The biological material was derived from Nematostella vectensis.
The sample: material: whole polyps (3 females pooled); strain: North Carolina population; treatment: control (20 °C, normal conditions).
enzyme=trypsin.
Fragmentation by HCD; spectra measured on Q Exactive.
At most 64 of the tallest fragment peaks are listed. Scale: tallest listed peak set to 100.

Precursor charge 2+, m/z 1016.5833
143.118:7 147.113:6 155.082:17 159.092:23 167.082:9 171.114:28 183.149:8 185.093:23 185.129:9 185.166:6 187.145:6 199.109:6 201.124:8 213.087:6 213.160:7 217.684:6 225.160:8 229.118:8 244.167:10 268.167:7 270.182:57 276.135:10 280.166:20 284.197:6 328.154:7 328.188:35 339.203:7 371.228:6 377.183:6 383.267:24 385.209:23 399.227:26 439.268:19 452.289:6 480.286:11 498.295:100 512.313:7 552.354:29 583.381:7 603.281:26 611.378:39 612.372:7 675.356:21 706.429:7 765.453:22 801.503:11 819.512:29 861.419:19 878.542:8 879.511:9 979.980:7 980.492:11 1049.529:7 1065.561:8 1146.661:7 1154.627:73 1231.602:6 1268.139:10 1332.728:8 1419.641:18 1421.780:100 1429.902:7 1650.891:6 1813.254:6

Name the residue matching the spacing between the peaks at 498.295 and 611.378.
The match is leucine or isoleucine (L/I): gap 113.083, residue mass 113.084.

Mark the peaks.
m/z 143.118: a2
m/z 155.082: int. PG
m/z 159.092: W immonium
m/z 171.114: b2
m/z 185.166: int. IV-CO
m/z 199.109: int. PT
m/z 201.124: int. ID-CO
m/z 213.160: int. IV
m/z 229.118: int. ID
m/z 268.167: int. IPG
m/z 270.182: b3
m/z 276.135: y2
m/z 328.154: int. PTE
m/z 328.188: int. VID
m/z 383.267: b4
m/z 439.268: int. PVNK
m/z 480.286: b5-H2O
m/z 498.295: b5
m/z 552.354: int. PVNKL
m/z 583.381: a6
m/z 603.281: y5
m/z 611.378: b6
m/z 765.453: b8
m/z 878.542: b9
m/z 1154.627: y10
m/z 1421.780: y13

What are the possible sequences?
GIVIDIPGIPVNKLPTEWA (98%)

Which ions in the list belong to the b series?
b2, b3, b4, b5, b6, b8 and b9.

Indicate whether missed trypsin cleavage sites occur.
Count: 1. Location: after K13.

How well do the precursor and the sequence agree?
Compared with the calculated m/z (1016.5775), the error amounts to +5.7 ppm.

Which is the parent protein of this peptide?
alpha-L-fucosidase (NEMVEDRAFT_v1g198796, A7RLD1), residues 429 to 447.